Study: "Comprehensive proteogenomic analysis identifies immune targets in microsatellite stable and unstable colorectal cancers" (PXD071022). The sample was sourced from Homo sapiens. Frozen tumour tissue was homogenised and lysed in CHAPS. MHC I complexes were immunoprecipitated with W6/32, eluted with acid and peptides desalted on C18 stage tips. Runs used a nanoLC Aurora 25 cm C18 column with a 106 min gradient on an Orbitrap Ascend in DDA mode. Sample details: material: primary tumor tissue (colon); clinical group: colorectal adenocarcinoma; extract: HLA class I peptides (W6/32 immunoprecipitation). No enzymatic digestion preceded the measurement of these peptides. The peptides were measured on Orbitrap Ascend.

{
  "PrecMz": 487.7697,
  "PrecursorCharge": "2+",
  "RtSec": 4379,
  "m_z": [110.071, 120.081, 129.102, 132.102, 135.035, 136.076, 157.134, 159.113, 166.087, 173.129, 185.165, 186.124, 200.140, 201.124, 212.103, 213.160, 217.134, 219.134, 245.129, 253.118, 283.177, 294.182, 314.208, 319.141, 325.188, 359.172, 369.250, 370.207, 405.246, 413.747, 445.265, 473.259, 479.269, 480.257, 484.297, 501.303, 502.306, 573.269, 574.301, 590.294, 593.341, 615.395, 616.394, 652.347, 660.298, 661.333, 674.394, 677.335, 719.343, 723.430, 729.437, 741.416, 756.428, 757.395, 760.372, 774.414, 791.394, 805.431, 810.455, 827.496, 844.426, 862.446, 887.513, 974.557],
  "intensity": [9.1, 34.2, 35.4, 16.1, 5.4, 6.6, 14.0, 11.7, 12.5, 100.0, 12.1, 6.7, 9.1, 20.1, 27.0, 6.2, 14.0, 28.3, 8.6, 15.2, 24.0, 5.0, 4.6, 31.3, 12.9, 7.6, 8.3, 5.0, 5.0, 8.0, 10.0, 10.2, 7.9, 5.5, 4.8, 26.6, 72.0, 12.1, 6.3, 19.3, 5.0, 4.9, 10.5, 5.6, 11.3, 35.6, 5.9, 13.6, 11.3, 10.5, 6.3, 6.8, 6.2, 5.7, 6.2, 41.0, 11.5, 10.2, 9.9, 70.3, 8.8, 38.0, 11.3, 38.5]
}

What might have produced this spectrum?
SIIAGTLHY
Estimated confidence: 98%

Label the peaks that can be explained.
{"110.071": "H immonium", "136.076": "Y immonium", "173.129": "a2", "201.124": "b2", "314.208": "b3", "319.141": "y2", "590.294": "y5", "661.333": "y6", "774.414": "y7"}

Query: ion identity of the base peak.
Peak at m/z 173.129, assigned a2: the first 2 residues (SI), charge 1+, minus CO.

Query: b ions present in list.
b2 and b3.